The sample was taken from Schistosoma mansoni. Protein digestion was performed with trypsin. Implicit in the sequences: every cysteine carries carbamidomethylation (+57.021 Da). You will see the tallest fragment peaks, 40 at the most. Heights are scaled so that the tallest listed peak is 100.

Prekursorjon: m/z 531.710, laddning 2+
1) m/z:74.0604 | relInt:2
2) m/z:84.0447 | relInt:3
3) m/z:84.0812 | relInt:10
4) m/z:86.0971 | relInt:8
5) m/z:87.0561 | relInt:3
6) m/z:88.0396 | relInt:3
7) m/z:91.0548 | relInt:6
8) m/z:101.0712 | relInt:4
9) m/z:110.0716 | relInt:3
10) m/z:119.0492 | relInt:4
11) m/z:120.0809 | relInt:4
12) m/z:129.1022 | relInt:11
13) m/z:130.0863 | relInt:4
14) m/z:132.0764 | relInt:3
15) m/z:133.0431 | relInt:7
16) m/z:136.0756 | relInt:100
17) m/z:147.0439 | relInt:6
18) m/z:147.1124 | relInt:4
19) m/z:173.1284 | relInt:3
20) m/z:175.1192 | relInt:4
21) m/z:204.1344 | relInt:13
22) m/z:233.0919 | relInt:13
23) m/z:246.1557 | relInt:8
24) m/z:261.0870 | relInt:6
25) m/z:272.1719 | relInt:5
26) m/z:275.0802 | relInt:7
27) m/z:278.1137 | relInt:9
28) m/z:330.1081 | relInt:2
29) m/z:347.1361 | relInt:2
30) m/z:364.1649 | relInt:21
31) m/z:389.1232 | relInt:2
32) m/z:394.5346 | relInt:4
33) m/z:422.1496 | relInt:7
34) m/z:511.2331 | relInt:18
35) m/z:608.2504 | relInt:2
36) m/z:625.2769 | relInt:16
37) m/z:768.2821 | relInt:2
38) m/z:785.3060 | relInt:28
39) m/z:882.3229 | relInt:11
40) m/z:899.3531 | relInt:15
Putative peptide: YNCNFCGK
ID confidence: 0.99
Molecular formula: C44H63N13O14S2; Share of listed intensity explained: 79%; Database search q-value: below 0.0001; Precursor neutral mass: 1061.405 Da
Fragment ions:
84.08  imm. K-NH3
87.06  imm. N
120.08  imm. F
129.10  y1-H2O
130.09  y1-NH3
133.04  imm. C(cam)
136.08  imm. Y
147.11  y1
204.13  y2
261.09  b2-NH3
275.08  int NC
278.11  b2
347.14  y3-NH3
364.16  y3
389.12  int NCN
422.15  int CNF
511.23  y4
608.25  y5-NH3
625.28  y5
768.28  y6-NH3
785.31  y6
882.32  y7-NH3
899.35  y7